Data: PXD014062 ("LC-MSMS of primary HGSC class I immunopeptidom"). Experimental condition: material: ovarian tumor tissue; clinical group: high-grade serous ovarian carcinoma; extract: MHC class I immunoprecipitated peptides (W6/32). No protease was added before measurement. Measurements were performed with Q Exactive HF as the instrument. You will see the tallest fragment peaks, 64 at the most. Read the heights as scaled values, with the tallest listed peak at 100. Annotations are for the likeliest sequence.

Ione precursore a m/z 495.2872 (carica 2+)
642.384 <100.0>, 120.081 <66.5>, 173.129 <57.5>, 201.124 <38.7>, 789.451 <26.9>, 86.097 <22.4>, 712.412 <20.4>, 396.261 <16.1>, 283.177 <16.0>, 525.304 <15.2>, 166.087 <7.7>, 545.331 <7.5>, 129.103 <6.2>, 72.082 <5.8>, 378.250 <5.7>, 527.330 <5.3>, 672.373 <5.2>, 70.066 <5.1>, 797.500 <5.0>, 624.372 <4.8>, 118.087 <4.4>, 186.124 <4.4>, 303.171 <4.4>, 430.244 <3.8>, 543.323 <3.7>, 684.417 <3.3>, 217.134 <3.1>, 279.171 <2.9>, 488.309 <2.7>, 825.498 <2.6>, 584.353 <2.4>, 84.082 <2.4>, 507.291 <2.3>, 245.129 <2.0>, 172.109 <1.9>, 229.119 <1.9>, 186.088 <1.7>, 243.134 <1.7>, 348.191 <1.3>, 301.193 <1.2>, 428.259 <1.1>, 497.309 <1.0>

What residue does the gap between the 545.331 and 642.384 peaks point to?
The gap equals 97.053 and corresponds to proline (P), which has a residue mass of 97.053.

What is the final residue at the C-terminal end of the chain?
Valine, written V.

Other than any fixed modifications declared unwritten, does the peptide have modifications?
No reportable modification.

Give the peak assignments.
642.384 [y6], 120.081 [imm. F], 173.129 [a2], 201.124 [b2], 789.451 [y7], 86.097 [imm. L/I], 396.261 [internal PGKL], 283.177 [internal PGK], 525.304 [internal PGKLE], 545.331 [y5], 72.082 [imm. V], 70.066 [imm. P], 624.372 [y6-H2O], 118.087 [y1], 186.124 [internal GK], 430.244 [internal FPGK], 217.134 [internal FP-CO], 488.309 [y4], 84.082 [imm. K-NH3], 245.129 [internal FP], 229.119 [y2-H2O], 243.134 [internal LE], 348.191 [b3]

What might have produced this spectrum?
SLFPGKLEV (confidence 0.99)

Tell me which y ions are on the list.
y1, y4, y5, y6 and y7.

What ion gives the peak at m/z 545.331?
m/z 545.331 is labelled y5, which refers to the last 5 residues (GKLEV), charge 1+.